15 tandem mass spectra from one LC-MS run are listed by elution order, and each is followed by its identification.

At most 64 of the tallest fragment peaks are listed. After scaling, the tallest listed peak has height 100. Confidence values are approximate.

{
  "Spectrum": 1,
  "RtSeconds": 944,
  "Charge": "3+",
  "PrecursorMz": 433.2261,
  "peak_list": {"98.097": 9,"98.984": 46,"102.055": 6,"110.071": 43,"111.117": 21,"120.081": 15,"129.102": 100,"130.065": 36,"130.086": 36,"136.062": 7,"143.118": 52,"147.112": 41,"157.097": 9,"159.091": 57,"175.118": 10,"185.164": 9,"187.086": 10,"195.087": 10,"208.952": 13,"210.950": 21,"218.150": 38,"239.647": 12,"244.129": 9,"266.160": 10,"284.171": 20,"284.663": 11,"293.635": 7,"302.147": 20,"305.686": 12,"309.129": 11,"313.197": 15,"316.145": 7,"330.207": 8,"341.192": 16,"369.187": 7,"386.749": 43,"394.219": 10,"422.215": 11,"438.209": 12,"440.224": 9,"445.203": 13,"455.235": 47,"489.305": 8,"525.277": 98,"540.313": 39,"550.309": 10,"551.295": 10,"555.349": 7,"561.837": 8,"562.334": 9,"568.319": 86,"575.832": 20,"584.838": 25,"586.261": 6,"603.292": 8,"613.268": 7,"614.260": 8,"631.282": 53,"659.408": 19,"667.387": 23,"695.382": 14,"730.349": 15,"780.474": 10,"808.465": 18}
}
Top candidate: KDGSGWVLNGHK
Match confidence: 0.99
Molecular formula: C57H88N18O17
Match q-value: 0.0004
Peak labels: 147.11 -> y1, 284.17 -> y2, 341.19 -> y3, 455.24 -> y4, 568.32 -> y5, 284.66 -> y5++, 667.39 -> y6, 244.13 -> b2, 445.20 -> b5, 631.28 -> b6, 316.15 -> b6++, 730.35 -> b7, 129.10 -> y1-H2O, 130.09 -> y1-NH3, 266.16 -> y2-H2O, 438.21 -> y4-NH3, 551.30 -> y5-NH3, 613.27 -> b6-H2O, 614.26 -> b6-NH3, 309.13 -> NGH internal, 422.22 -> LNGH internal, 110.07 -> Imm-H, 159.09 -> Imm-W

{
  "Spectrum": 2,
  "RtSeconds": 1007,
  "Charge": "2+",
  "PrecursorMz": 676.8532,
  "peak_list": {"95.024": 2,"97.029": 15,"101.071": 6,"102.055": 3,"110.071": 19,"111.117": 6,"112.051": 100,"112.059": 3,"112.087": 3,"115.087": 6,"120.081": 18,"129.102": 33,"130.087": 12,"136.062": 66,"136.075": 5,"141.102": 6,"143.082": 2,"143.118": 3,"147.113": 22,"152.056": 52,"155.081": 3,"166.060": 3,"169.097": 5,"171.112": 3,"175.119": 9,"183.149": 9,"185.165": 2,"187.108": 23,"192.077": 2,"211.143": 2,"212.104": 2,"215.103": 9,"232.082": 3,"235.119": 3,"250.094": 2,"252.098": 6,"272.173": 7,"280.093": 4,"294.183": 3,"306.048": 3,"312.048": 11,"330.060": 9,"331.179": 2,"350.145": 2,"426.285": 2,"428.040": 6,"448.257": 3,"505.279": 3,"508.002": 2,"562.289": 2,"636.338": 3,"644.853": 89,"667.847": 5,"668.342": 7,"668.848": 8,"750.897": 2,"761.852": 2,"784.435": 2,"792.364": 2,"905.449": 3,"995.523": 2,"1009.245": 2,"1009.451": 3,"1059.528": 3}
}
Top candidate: RVGLSSTM(ox)GPGFK
Match confidence: 0.90
Molecular formula: C58H97N17O18S
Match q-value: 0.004
Peak labels: 147.11 -> y1, 294.18 -> y2, 448.26 -> y4, 505.28 -> y5, 426.29 -> b4, 905.45 -> b9, 1059.53 -> b11, 129.10 -> y1-H2O, 130.09 -> y1-NH3, 784.44 -> b8-CH4SO, 644.85 -> precursor-CH4SO++, 667.85 -> precursor-H2O++, 668.34 -> precursor-NH3++, 112.09 -> Imm-R-NH3, 120.08 -> Imm-F, 668.85 -> precursor-NH3++ isotope

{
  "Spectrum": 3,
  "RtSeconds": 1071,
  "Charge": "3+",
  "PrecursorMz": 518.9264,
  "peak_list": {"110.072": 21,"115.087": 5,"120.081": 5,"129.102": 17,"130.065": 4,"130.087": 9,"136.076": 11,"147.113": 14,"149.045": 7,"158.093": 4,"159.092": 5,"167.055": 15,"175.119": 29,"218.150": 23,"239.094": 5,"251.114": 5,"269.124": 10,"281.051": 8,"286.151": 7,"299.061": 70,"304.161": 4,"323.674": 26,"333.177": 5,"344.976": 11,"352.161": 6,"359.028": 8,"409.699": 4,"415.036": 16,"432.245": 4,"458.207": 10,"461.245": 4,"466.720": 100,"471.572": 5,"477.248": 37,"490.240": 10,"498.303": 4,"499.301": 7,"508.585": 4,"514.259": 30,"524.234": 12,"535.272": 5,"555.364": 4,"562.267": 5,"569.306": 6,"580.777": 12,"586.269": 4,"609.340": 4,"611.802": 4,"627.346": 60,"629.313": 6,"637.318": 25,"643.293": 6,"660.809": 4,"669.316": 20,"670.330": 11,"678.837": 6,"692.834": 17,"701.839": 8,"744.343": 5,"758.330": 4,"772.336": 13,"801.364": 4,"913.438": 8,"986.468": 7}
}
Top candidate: DRWQGELTHVDAK
Match confidence: 0.99
Molecular formula: C67H103N21O22
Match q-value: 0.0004
Peak labels: 147.11 -> y1, 218.15 -> y2, 333.18 -> y3, 432.25 -> y4, 569.31 -> y5, 586.27 -> b4, 643.29 -> b5, 772.34 -> b6, 986.47 -> b8, 562.27 -> b9++, 611.80 -> b10++, 669.32 -> b11++, 129.10 -> y1-H2O, 130.09 -> y1-NH3, 744.34 -> a6, 110.07 -> Imm-H, 159.09 -> Imm-W

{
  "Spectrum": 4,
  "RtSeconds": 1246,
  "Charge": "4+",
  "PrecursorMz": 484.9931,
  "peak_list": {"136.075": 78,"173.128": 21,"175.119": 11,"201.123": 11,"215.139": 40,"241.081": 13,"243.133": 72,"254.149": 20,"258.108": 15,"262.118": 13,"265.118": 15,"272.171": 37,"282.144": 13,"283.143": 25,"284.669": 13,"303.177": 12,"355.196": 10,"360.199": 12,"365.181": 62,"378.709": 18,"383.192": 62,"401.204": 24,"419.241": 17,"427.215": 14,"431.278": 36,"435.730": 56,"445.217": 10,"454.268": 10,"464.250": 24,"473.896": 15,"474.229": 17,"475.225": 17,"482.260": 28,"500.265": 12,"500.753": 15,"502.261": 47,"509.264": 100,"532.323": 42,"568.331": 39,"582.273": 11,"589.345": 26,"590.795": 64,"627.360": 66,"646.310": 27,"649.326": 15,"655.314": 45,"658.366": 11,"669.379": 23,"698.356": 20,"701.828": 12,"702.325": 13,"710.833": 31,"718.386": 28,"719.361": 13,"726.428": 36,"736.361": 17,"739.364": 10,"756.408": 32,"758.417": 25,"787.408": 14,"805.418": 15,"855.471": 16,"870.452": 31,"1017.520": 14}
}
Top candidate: EGLTVQEYFNSTHGARK
Match confidence: 0.99
Molecular formula: C84H129N25O28
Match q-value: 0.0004
Peak labels: 568.33 -> y5, 284.67 -> y5++, 669.38 -> y6, 756.41 -> y7, 378.71 -> y7++, 870.45 -> y8, 435.73 -> y8++, 1017.52 -> y9, 509.26 -> y9++, 590.80 -> y10++, 655.31 -> y11++, 401.20 -> b4, 500.27 -> b5, 427.22 -> y8-NH3++, 500.75 -> y9-NH3++, 646.31 -> y11-H2O++, 710.83 -> y12-NH3++, 282.14 -> b3-H2O, 383.19 -> b4-H2O, 482.26 -> b5-H2O, 739.36 -> b7-H2O, 173.13 -> TV-CO internal, 201.12 -> TV internal, 215.14 -> LT internal, 258.11 -> QE internal, 262.12 -> FN internal, 136.08 -> Imm-Y

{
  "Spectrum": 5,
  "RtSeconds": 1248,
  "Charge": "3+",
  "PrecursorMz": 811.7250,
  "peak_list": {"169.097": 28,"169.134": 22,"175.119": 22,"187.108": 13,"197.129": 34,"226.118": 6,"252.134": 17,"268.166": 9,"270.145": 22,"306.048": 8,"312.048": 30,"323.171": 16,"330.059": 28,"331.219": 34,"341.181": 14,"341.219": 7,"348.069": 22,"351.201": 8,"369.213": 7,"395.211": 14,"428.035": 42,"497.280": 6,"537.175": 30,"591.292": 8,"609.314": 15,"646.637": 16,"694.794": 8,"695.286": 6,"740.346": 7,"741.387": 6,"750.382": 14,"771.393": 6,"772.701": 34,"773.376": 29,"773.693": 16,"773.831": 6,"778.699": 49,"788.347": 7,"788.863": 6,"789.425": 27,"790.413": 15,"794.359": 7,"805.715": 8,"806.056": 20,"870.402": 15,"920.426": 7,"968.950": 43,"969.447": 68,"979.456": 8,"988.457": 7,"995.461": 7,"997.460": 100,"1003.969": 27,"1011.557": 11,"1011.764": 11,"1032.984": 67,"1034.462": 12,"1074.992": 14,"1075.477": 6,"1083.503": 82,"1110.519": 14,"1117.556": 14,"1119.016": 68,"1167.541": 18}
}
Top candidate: VPATAGPTYVSTHGSPWDYDRR
Match confidence: 0.90
Molecular formula: C108H157N31O34
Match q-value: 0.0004
Peak labels: 175.12 -> y1, 331.22 -> y2, 609.31 -> y4, 920.43 -> y15++, 968.95 -> y16++, 997.46 -> y17++, 1032.98 -> y18++, 1083.50 -> y19++, 1119.02 -> y20++, 1167.54 -> y21++, 778.70 -> y21+++, 197.13 -> b2, 268.17 -> b3, 369.21 -> b4, 591.29 -> y4-H2O, 988.46 -> y17-H2O++, 1074.99 -> y19-NH3++, 1110.52 -> y20-NH3++, 351.20 -> b4-H2O, 169.13 -> a2, 341.22 -> a4, 805.72 -> precursor-H2O+++, 806.06 -> precursor-NH3+++, 169.10 -> PA internal, 187.11 -> VS internal, 226.12 -> AGP internal, 252.13 -> PAT-H2O internal, 270.15 -> PAT internal, 341.18 -> PATA internal, 969.45 -> y16++ isotope

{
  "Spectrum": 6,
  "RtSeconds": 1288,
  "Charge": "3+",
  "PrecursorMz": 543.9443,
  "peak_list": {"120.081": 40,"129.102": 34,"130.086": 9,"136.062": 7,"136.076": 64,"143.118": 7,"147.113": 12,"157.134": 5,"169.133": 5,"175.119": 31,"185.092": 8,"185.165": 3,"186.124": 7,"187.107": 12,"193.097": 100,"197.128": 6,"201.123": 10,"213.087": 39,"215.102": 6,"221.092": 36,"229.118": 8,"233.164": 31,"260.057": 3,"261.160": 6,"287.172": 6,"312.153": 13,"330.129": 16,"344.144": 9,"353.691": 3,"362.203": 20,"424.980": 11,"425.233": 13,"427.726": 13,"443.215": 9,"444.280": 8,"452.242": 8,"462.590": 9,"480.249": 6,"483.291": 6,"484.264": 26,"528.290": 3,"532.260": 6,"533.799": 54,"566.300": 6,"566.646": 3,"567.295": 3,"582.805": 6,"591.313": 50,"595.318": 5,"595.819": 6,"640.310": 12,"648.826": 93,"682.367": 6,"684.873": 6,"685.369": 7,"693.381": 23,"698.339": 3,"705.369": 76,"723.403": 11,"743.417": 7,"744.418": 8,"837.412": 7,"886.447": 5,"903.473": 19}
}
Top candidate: GYIDDVIMPHGTRR
Match confidence: 0.99
Molecular formula: C70H112N22O21S
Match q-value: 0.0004
Peak labels: 175.12 -> y1, 723.40 -> y6, 362.20 -> y6++, 427.73 -> y7++, 484.26 -> y8++, 533.80 -> y9++, 591.31 -> y10++, 648.83 -> y11++, 705.37 -> y12++, 221.09 -> b2, 353.69 -> y6-NH3++, 837.41 -> y7-NH3, 582.81 -> y10-NH3++, 640.31 -> y11-NH3++, 193.10 -> a2, 187.11 -> DV-CO internal, 201.12 -> ID-CO internal, 215.10 -> DV internal, 229.12 -> ID internal, 330.13 -> DDV internal, 344.14 -> IDD internal, 443.22 -> IDDV internal, 136.08 -> Imm-Y

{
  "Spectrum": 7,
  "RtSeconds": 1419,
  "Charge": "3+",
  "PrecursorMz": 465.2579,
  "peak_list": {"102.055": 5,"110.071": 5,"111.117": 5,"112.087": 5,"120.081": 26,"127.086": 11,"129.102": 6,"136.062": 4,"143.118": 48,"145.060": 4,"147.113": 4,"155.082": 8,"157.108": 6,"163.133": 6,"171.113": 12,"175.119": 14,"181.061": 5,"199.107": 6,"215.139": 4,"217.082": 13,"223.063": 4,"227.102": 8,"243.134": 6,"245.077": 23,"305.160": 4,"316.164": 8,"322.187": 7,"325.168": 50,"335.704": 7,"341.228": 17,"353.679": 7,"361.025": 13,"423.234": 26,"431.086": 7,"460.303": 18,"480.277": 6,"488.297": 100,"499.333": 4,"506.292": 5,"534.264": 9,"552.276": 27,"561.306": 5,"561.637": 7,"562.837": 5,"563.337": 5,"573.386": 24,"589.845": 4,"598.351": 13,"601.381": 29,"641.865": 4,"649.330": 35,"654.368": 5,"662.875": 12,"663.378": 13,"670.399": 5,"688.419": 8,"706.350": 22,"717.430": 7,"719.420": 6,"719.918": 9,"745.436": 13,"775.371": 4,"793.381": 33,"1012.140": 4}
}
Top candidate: RIAFISGPETFR
Match confidence: 0.99
Molecular formula: C64H100N18O17
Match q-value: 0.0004
Peak labels: 175.12 -> y1, 322.19 -> y2, 423.23 -> y3, 552.28 -> y4, 649.33 -> y5, 325.17 -> y5++, 706.35 -> y6, 353.68 -> y6++, 793.38 -> y7, 341.23 -> b3, 488.30 -> b4, 601.38 -> b5, 688.42 -> b6, 745.44 -> b7, 157.11 -> y1-H2O, 305.16 -> y2-NH3, 534.26 -> y4-H2O, 316.16 -> y5-H2O++, 775.37 -> y7-H2O, 127.09 -> b2-NH3++, 670.40 -> b6-H2O, 335.70 -> b6-H2O++, 460.30 -> a4, 573.39 -> a5, 145.06 -> SG internal, 155.08 -> GP internal, 199.11 -> PE-CO internal, 227.10 -> PE internal, 102.06 -> Imm-E, 112.09 -> Imm-R-NH3, 120.08 -> Imm-F

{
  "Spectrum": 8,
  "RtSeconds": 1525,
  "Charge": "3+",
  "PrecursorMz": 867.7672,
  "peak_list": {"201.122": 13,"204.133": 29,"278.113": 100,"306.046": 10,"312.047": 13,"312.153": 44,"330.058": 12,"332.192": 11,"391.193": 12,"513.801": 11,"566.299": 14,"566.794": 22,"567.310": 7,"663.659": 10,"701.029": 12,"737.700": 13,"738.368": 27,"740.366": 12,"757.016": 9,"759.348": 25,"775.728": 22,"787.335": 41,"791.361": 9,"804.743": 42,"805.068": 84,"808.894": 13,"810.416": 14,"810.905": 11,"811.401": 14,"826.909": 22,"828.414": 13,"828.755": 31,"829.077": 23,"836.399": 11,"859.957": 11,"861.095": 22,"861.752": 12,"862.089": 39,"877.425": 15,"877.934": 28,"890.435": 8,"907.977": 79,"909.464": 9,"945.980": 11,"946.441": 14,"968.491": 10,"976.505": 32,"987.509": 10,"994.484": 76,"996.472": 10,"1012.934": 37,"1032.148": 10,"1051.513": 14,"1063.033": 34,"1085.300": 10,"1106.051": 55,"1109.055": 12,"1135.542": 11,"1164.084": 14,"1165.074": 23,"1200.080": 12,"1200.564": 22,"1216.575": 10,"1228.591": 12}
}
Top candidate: YNISGDHPVWSGFDRPITGGLGAGK
Match confidence: 0.90
Molecular formula: C117H173N33O35
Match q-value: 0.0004
Peak labels: 204.13 -> y2, 332.19 -> y4, 513.80 -> y11++, 907.98 -> y18++, 976.51 -> y19++, 1106.05 -> y22++, 737.70 -> y22+++, 278.11 -> b2, 391.19 -> b3, 787.34 -> b7, 1135.54 -> b21++, 861.75 -> precursor-H2O+++, 862.09 -> precursor-NH3+++

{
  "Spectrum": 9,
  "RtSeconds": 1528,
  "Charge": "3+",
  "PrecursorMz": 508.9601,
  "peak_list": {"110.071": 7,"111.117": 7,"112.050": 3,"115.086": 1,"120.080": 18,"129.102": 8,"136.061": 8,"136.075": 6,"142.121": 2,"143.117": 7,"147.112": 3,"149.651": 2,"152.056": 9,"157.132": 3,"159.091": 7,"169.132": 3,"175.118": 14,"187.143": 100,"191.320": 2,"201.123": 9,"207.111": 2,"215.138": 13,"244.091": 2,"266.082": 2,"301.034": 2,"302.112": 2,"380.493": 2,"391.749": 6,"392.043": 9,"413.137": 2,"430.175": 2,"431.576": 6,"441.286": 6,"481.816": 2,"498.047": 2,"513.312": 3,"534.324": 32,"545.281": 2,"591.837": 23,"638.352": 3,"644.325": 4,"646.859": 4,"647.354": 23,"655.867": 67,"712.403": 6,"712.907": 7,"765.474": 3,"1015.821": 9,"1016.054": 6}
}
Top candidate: TLQDWVIRPQLR
Match confidence: 0.99
Molecular formula: C69H113N21O18
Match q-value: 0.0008
Peak labels: 175.12 -> y1, 513.31 -> y4, 391.75 -> y6++, 441.29 -> y7++, 534.32 -> y8++, 591.84 -> y9++, 655.87 -> y10++, 712.40 -> y11++, 215.14 -> b2, 765.47 -> y6-NH3, 646.86 -> y10-H2O++, 647.35 -> y10-NH3++, 187.14 -> a2, 244.09 -> QD internal, 302.11 -> DW internal, 159.09 -> Imm-W, 712.91 -> y11++ isotope

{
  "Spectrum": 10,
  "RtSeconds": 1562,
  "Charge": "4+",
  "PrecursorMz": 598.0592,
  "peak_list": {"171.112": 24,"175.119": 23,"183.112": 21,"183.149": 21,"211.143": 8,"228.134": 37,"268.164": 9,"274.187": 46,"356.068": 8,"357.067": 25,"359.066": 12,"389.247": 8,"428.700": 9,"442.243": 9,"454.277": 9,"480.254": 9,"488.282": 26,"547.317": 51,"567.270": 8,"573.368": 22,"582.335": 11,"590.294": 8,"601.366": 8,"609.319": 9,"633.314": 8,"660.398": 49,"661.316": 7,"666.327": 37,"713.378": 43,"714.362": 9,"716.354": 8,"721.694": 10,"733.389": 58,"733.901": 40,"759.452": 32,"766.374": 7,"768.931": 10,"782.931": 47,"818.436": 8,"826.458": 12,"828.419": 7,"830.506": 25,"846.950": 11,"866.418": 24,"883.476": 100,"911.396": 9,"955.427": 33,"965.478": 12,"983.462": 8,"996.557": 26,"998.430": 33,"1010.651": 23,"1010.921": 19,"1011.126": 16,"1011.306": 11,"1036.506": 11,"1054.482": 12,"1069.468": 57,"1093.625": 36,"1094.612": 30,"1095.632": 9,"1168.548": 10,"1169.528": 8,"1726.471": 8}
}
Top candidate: GAVASFRGDSYANPLGLMQHVAK
Match confidence: 0.90
Molecular formula: C105H165N31O31S
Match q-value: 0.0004
Peak labels: 454.28 -> y4, 582.34 -> y5, 713.38 -> y6, 826.46 -> y7, 883.48 -> y8, 442.24 -> y8++, 996.56 -> y9, 1093.63 -> y10, 547.32 -> y10++, 228.13 -> b3, 268.16 -> PLG internal

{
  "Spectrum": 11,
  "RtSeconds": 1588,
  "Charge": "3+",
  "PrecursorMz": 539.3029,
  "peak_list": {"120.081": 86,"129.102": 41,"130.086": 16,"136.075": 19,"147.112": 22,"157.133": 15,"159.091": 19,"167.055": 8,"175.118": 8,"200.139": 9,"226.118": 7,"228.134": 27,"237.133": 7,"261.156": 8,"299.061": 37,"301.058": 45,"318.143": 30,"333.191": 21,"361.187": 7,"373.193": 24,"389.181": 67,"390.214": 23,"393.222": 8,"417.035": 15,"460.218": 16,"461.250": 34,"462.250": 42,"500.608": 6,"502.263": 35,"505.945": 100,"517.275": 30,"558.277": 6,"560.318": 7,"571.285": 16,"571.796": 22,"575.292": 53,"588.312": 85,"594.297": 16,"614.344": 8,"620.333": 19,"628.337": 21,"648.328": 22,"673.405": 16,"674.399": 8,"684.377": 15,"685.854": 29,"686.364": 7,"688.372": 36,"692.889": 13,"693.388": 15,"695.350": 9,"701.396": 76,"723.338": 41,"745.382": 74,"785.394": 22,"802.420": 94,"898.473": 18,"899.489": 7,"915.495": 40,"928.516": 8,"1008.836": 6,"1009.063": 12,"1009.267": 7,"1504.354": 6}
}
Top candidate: KAPGYAILNLNAGWK
Match confidence: 0.99
Molecular formula: C76H118N20O19
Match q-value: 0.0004
Peak labels: 147.11 -> y1, 333.19 -> y2, 390.21 -> y3, 461.25 -> y4, 575.29 -> y5, 688.37 -> y6, 802.42 -> y7, 915.50 -> y8, 200.14 -> b2, 517.28 -> b5, 588.31 -> b6, 701.40 -> b7, 928.52 -> b9, 129.10 -> y1-H2O, 130.09 -> y1-NH3, 785.39 -> y7-NH3, 898.47 -> y8-NH3, 571.29 -> b6-NH3, 560.32 -> a6, 673.41 -> a7, 226.12 -> APG internal, 228.13 -> LN internal, 318.14 -> PGY internal, 389.18 -> APGY internal, 502.26 -> PGYAI internal, 136.08 -> Imm-Y, 159.09 -> Imm-W
Apparently also in the isolation window: HVGVSNEFPWGVMR/3 at m/z 538.93, with 175.12 -> y1, 237.13 -> b2, 393.22 -> b4, 462.25 -> y4, 594.30 -> b6, 648.33 -> y5, 723.34 -> b7, 745.38 -> y6

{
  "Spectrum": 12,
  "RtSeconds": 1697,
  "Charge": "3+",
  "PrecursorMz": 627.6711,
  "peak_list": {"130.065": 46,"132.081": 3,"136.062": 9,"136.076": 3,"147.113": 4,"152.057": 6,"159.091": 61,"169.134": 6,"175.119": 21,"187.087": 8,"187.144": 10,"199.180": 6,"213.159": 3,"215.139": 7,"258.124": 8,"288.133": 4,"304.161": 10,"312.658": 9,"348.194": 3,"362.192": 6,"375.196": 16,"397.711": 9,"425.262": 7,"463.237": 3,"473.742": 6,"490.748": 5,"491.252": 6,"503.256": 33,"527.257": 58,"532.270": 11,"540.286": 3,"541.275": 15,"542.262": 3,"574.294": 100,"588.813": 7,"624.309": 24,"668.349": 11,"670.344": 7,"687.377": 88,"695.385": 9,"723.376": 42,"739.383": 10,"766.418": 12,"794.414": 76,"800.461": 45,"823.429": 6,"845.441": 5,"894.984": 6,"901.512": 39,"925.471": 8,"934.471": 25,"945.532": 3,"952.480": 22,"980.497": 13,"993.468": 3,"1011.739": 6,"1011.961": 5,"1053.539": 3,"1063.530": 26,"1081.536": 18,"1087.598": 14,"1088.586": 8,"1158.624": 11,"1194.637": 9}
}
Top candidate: RGPTDPVAWTLLAQAER
Match confidence: 0.99
Molecular formula: C83H133N25O25
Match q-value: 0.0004
Peak labels: 175.12 -> y1, 304.16 -> y2, 375.20 -> y3, 503.26 -> y4, 574.29 -> y5, 687.38 -> y6, 800.46 -> y7, 901.51 -> y8, 1087.60 -> y9, 1158.62 -> y10, 527.26 -> b5, 624.31 -> b6, 312.66 -> b6++, 723.38 -> b7, 362.19 -> b7++, 794.41 -> b8, 397.71 -> b8++, 980.50 -> b9, 490.75 -> b9++, 1081.54 -> b10, 541.28 -> b10++, 670.34 -> y6-NH3, 1063.53 -> b10-H2O, 532.27 -> b10-H2O++, 588.81 -> b11-H2O++, 695.39 -> a7, 766.42 -> a8, 1053.54 -> a10, 187.14 -> TL-CO internal, 215.14 -> TL internal, 258.12 -> AW internal, 288.13 -> WT internal, 159.09 -> Imm-W, 491.25 -> b9++ isotope

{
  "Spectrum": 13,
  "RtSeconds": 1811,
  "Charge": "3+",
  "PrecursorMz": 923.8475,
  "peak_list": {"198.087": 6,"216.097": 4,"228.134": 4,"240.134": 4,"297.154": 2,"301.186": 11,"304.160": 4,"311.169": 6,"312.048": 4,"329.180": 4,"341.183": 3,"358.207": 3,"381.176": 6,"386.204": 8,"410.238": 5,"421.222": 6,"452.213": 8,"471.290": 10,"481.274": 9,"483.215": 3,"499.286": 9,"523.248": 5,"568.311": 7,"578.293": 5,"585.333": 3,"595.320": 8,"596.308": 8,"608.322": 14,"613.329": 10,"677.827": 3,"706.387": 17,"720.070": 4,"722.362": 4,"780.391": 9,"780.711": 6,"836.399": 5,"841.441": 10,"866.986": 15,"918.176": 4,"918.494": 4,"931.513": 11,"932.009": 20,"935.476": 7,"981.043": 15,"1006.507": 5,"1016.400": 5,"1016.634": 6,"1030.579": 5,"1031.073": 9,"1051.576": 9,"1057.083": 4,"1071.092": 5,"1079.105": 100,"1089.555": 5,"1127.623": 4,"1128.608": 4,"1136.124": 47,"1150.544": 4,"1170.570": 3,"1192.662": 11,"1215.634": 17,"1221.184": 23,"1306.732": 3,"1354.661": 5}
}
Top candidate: ASGLGLNPVVEGQNLRIPIPPLTEER
Match confidence: 0.90
Molecular formula: C122H205N35O38
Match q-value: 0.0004
Peak labels: 304.16 -> y2, 841.44 -> y7, 421.22 -> y7++, 1051.58 -> y9, 866.99 -> y15++, 931.51 -> y16++, 981.04 -> y17++, 1030.58 -> y18++, 1079.11 -> y19++, 1136.12 -> y20++, 1192.66 -> y21++, 1221.18 -> y22++, 216.10 -> b3, 329.18 -> b4, 386.20 -> b5, 499.29 -> b6, 613.33 -> b7, 1127.62 -> y20-NH3++, 198.09 -> b3-H2O, 311.17 -> b4-H2O, 481.27 -> b6-H2O, 595.32 -> b7-H2O, 596.31 -> b7-NH3, 301.19 -> a4, 358.21 -> a5, 471.29 -> a6, 585.33 -> a7, 918.18 -> precursor-NH3+++, 228.13 -> LN internal, 410.24 -> NPVV internal, 932.01 -> y16++ isotope, 1031.07 -> y18++ isotope

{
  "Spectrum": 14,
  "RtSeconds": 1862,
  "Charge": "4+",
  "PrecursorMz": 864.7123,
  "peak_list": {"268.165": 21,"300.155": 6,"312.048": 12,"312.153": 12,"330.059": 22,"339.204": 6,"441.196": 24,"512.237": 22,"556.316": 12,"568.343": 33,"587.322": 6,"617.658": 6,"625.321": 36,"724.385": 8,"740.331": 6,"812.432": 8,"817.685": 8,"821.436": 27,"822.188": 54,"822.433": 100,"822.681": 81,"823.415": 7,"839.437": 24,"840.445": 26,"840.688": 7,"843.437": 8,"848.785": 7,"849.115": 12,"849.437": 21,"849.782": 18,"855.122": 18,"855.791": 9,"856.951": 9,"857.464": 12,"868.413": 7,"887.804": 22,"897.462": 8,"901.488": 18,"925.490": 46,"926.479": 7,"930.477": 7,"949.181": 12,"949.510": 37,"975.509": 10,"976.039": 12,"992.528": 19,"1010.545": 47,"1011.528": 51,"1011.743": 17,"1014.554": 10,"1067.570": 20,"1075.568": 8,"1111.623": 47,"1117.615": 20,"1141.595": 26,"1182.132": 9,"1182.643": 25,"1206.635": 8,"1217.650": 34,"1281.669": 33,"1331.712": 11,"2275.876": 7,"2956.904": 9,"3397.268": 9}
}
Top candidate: VAPDVEALVQAETIAVHAGPRPYEDQAVLGAIR
Match confidence: 0.90
Molecular formula: C153H247N43O48
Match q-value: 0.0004
Peak labels: 1331.71 -> y12, 821.44 -> y15++, 856.95 -> y16++, 925.49 -> y17++, 1010.55 -> y19++, 1117.62 -> y21++, 1182.13 -> y22++, 1217.65 -> y23++, 1281.67 -> y24++, 887.80 -> y25+++, 949.18 -> y27+++, 822.19 -> y31++++, 268.17 -> b3, 812.43 -> y15-H2O++, 1075.57 -> b11-H2O, 300.16 -> VEA internal, 312.15 -> PDV internal, 441.20 -> PDVE internal, 512.24 -> PDVEA internal, 625.32 -> PDVEAL internal, 822.43 -> y31++++ isotope, 822.68 -> y31++++ 2nd isotope, 949.51 -> y27+++ isotope, 1182.64 -> y22++ isotope

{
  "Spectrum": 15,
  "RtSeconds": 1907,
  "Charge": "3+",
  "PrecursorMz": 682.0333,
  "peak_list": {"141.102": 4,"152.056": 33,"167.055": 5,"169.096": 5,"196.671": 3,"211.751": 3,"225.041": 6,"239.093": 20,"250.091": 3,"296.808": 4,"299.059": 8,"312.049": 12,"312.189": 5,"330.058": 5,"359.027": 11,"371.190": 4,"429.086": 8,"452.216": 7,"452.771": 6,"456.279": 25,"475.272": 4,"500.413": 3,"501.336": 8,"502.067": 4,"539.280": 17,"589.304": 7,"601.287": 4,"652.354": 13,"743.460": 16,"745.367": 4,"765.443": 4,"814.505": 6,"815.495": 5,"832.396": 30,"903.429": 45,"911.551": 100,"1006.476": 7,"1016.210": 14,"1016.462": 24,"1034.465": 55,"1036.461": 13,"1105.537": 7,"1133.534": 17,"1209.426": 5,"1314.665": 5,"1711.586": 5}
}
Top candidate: RFGLDGGEAMVPALEQIIK
Match confidence: 0.90
Molecular formula: C91H150N24O27S
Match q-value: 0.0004
Peak labels: 501.34 -> y4, 743.46 -> y6, 814.51 -> y7, 911.55 -> y8, 456.28 -> y8++, 589.30 -> b5, 832.40 -> b8, 903.43 -> b9, 452.22 -> b9++, 1034.47 -> b10, 1133.53 -> b11, 1016.46 -> b10-H2O, 1006.48 -> a10, 1105.54 -> a11, 141.10 -> PA-CO internal, 169.10 -> PA internal, 371.19 -> LEQ internal, 539.28 -> PALEQ internal

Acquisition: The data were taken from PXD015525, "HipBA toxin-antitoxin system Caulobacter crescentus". Sample origin: Caulobacter vibrioides NA1000. Digest: trypsin. The spectra come from Q Exactive, and fragmentation was by HCD.